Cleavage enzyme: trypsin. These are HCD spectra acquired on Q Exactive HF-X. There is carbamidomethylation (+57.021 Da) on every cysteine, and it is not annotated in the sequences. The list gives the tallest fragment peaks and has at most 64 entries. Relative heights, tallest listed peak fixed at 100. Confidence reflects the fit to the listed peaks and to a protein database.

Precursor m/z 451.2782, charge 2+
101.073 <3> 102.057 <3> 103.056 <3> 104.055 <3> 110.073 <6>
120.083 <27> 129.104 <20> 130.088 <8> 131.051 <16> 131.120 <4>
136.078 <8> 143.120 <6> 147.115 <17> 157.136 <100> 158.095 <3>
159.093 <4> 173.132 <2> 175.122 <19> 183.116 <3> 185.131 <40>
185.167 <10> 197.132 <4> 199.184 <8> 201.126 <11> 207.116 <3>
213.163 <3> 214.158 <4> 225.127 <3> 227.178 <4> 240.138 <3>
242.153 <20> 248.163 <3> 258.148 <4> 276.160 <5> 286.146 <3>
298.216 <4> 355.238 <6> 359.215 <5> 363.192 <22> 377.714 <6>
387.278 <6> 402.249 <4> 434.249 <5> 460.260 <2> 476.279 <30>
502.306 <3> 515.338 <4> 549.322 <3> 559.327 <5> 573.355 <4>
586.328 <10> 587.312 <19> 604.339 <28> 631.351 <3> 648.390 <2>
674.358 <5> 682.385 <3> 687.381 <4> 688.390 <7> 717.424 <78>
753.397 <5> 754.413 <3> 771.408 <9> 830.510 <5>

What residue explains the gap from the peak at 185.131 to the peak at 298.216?
Difference 113.085, in line with leucine or isoleucine (L/I) (residue mass 113.084).

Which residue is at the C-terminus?
That is lysine (K).

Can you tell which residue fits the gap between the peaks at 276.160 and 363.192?
Here the gap is 87.032, a match for serine (S) with its residue mass of 87.032.

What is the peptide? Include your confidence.
ALLQLSEK (high)

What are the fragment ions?
147.115 is y1, 276.160 is y2, 363.192 is y3, 476.279 is y4, 604.339 is y5, 717.424 is y6, 359.215 is y6 2+, 830.510 is y7, 185.131 is b2, 298.216 is b3, 129.104 is y1-H2O, 130.088 is y1-NH3, 258.148 is y2-H2O, 586.328 is y5-H2O, 587.312 is y5-NH3, 157.136 is a2, 173.132 is int LS-CO, 183.116 is int LS-H2O, 199.184 is int LL-CO, 201.126 is int LS, 214.158 is int LQ-CO, 227.178 is int LL, 242.153 is int LQ, 355.238 is int LLQ, 101.073 is immonium Q, 102.057 is immonium E